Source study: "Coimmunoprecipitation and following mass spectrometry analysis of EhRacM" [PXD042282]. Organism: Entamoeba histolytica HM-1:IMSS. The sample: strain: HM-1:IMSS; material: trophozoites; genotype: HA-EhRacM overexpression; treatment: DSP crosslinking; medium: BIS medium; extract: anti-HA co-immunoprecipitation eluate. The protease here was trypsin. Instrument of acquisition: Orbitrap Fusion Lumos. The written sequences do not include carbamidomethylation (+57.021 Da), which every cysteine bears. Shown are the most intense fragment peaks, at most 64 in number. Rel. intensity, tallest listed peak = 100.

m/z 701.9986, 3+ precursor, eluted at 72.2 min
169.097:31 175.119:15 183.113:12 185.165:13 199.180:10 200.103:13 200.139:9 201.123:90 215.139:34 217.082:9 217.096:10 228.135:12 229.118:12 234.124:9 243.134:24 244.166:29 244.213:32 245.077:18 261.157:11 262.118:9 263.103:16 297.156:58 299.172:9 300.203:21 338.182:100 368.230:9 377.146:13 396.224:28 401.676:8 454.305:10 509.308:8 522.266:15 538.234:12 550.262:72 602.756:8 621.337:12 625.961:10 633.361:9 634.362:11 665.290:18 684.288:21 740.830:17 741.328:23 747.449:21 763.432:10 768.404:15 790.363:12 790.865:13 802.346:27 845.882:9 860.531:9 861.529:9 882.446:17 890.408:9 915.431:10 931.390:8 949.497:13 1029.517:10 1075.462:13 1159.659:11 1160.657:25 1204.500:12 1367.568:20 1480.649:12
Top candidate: DIPAQVIYECIHDPDYR
Posterior probability: 99%
Calculated monoisotopic mass: 2102.9731 Da
Error: +0.4 ppm
Backbone bonds with an ion: 12 of 16
Order taken from the database: D1-I2, P3-Q5, P14-D15
Ion assignments:
- y1, 175.119
- y2, 338.182
- y4, 550.262
- y5, 665.290
- y6, 802.346
- y6^2+, 401.676
- y7, 915.431
- y8, 1075.462
- y8^2+, 538.234
- y9, 1204.500
- y9^2+, 602.756
- y10, 1367.568
- y10^2+, 684.288
- y11, 1480.649
- y11^2+, 740.830
- y12^2+, 790.363
- y15^3+, 625.961
- b2, 229.118
- b9, 1029.517
- y13-NH3^2+, 845.882
- a2, 201.123
- internal PA, 169.097
- internal AQ, 200.103
- internal QV-CO, 200.139
- internal QV, 228.135
- internal PAQ, 297.156
- internal AQV, 299.172
- internal PAQV, 396.224
- internal PAQVI, 509.308
- y11^2+ isotope, 741.328
- y12^2+ isotope, 790.865